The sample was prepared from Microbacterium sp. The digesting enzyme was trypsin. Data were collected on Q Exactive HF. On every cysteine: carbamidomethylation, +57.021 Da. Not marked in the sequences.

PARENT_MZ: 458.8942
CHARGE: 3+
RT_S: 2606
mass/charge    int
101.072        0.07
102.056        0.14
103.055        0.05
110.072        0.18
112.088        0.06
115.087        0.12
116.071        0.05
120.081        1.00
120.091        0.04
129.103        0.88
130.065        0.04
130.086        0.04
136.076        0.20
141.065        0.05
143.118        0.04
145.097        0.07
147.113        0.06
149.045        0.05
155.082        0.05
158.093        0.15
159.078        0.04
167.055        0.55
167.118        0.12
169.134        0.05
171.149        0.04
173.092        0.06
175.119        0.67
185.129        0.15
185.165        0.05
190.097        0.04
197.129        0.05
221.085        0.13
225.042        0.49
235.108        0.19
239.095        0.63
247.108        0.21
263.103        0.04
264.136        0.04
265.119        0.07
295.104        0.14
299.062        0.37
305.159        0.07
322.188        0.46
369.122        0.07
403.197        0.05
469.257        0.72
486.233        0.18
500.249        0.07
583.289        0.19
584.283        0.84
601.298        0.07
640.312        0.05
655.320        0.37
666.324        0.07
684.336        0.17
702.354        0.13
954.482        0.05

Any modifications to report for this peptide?
None to report.

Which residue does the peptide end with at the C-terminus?
Arginine (R).

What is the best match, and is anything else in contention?
EYKPTTADFFR
ID confidence: almost certain

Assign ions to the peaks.
102.056 a1, 112.088 R-NH3 immonium, 120.081 F immonium, 136.076 Y immonium, 145.097 int(TA-CO), 155.082 int(TA-H2O), 158.093 y1-NH3, 173.092 int(TA), 175.119 y1, 235.108 int(DF-CO), 263.103 int(DF), 265.119 a2, 305.159 y2-NH3, 322.188 y2, 403.197 b3-H2O, 469.257 y3, 500.249 b4-H2O, 584.283 y4, 601.298 b5-H2O, 655.320 y5, 702.354 b6-H2O

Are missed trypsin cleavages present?
None were missed.

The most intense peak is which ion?
Ion: F immonium. m/z: 120.081. Corresponds to the immonium ion of phenylalanine.

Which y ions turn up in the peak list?
y1, y2, y3, y4 and y5.

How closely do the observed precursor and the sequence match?
-0.6 ppm, based on a calculated m/z of 458.8945.